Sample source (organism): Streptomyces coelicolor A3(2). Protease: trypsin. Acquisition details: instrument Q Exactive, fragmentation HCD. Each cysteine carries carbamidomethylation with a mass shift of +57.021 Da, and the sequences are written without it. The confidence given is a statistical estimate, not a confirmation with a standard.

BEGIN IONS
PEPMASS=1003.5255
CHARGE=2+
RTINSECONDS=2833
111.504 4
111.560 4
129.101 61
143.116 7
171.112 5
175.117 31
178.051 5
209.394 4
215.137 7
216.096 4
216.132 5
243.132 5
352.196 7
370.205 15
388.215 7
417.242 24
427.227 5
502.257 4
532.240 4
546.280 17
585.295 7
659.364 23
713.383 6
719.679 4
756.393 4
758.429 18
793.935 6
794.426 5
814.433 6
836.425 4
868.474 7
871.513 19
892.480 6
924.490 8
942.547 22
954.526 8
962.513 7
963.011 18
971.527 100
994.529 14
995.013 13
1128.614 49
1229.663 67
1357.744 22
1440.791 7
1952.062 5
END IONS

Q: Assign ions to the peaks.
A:
175.117  y1
215.137  internal IE-CO
216.096  internal TN
216.132  internal SK
243.132  internal IE
370.205  b4-H2O
388.215  b4
417.242  y3
502.257  b5
546.280  y4
585.295  b6-CH4SO
659.364  y5
713.383  b7-CH4SO
758.429  y6
814.433  b8-CH4SO
871.513  y7
924.490  y16²⁺
942.547  y8
971.527  precursor-CH4SO²⁺
994.529  precursor-H2O²⁺
995.013  precursor-NH3²⁺
1128.614  y10
1229.663  y11
1357.744  y12
1440.791  y13-CH4SO

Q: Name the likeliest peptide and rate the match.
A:
1. ASKTNM[Oxidation]KTGEALVIELER, 99%

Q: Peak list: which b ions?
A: b4 and b5.

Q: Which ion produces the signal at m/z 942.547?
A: mz=942.547; ion=y8; description=the last 8 residues (ALVIELER), charge 1+